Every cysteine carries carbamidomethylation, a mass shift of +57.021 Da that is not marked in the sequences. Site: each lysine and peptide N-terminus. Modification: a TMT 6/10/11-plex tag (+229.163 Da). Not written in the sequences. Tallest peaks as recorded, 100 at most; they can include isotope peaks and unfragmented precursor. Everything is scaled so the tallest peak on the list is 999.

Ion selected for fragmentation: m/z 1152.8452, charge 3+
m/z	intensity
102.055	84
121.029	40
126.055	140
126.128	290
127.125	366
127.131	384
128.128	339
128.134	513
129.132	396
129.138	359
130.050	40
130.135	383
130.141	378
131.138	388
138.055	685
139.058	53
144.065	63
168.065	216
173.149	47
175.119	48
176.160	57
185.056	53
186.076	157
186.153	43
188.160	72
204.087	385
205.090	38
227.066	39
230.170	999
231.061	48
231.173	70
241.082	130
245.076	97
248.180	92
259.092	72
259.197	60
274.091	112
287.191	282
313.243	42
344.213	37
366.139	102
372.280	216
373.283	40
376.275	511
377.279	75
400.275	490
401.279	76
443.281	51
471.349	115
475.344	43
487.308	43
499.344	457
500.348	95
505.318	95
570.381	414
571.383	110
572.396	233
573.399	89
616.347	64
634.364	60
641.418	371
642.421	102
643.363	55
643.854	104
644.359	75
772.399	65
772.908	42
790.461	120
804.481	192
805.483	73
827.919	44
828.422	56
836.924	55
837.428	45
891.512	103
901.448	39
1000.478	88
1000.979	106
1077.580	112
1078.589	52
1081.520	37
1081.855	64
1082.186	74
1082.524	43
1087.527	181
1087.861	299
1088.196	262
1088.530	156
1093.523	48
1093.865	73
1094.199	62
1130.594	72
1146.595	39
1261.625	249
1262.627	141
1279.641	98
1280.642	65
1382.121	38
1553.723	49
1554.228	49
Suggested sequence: GLVAAYSGES[Phospho]DS[Phospho]EEEQERGGPEREEK
Confidence in the match: fairly confident, 95%
Modified residues: phosphorylation on S10 and phosphorylation on S12; Molecular formula: C131[13C]8H222N36[15N]2O60P2; Calculated mass: 3455.5173 Da; Precursor mass error: -1.0 ppm; Intensity explained: 69%; Bond coverage: 17 of 25; From protein: RNA-binding protein 10 (RBM10, P98175); Residues: 727-752; Precursor neutral mass: 3455.514 Da; Order not shown by the fragments: G8-E9, S10-E13, Q16-E17, G19-E22
Matched peaks: 102.055 is immonium E; 126.128 is tag reporter; 127.125 is tag reporter; 127.131 is tag reporter; 128.128 is tag reporter; 128.134 is tag reporter; 129.132 is tag reporter; 129.138 is tag reporter; 130.135 is tag reporter; 130.141 is tag reporter; 131.138 is tag reporter; 230.170 is cleaved tag; 231.173 is cleaved tag iso1; 241.082 is EE-H2O internal; 259.092 is EE internal; 259.197 is a_1; 287.191 is b_1; 372.280 is a_2; 373.283 is a_2 iso1; 376.275 is y_1; 377.279 is y_1 iso1; 400.275 is b_2; 401.279 is b_2 iso1; 471.349 is a_3; 487.308 is y_2-H2O; 499.344 is b_3; 500.348 is b_3 iso1; 505.318 is y_2; 570.381 is b_4; 571.383 is b_4 iso1; 616.347 is y_3-H2O; 634.364 is y_3; 641.418 is b_5; 642.421 is b_5 iso1; 643.854 is y_9^2+; 644.359 is y_9^2+ iso1; 772.399 is y_11^2+; 772.908 is y_11^2+ iso1; 790.461 is y_4; 804.481 is b_6; 805.483 is b_6 iso1; 827.919 is y_12-H2O^2+; 828.422 is y_12-H2O^2+ iso1; 836.924 is y_12^2+; 837.428 is y_12^2+ iso1; 891.512 is b_7; 901.448 is y_13^2+; 1000.478 is y_15-H3PO4^2+; 1000.979 is y_15-H3PO4^2+ iso1; 1077.580 is b_9; 1078.589 is b_9 iso1; 1130.594 is y_8; 1146.595 is b_10-H3PO4; 1261.625 is b_11-H3PO4; 1262.627 is b_11-H3PO4 iso1

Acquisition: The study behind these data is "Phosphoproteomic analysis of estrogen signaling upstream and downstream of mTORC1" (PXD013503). Sample from Homo sapiens. Sample conditions: strain: MCF-7; material: cells; mixed conditions: estrogen; estrogen plus rapamycin. Instrument for these spectra: Q Exactive.